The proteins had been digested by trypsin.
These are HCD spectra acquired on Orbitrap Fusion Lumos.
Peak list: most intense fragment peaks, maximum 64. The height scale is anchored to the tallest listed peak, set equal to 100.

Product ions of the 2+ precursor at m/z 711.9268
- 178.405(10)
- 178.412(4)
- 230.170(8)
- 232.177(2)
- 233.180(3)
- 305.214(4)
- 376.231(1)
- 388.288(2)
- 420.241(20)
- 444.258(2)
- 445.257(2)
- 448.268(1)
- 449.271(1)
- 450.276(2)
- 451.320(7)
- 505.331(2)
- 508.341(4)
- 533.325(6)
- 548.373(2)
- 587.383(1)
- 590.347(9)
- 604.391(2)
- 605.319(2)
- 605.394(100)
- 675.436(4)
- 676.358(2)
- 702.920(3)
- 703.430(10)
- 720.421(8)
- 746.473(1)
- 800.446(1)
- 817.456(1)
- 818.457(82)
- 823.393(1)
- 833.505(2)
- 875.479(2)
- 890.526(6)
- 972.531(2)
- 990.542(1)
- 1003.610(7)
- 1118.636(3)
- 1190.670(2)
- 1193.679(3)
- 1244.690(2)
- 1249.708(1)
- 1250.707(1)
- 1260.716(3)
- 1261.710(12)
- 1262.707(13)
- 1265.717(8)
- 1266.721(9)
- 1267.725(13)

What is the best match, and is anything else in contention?
[TMTpro]-DLGLDPGK[TMTpro], probability 99%

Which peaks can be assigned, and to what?
305.214 -> whole tag, 420.241 -> b1, 451.320 -> y1, 505.331 -> a2, 508.341 -> y2, 533.325 -> b2, 587.383 -> y3-H2O, 590.347 -> b3, 605.394 -> y3, 675.436 -> a4, 702.920 -> precursor-H2O++, 703.430 -> b4, 720.421 -> y4, 800.446 -> b5-H2O, 818.457 -> b5, 833.505 -> y5, 890.526 -> y6, 972.531 -> b7, 1003.610 -> y7

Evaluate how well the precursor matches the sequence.
+1.1 ppm, based on a calculated m/z of 711.9260.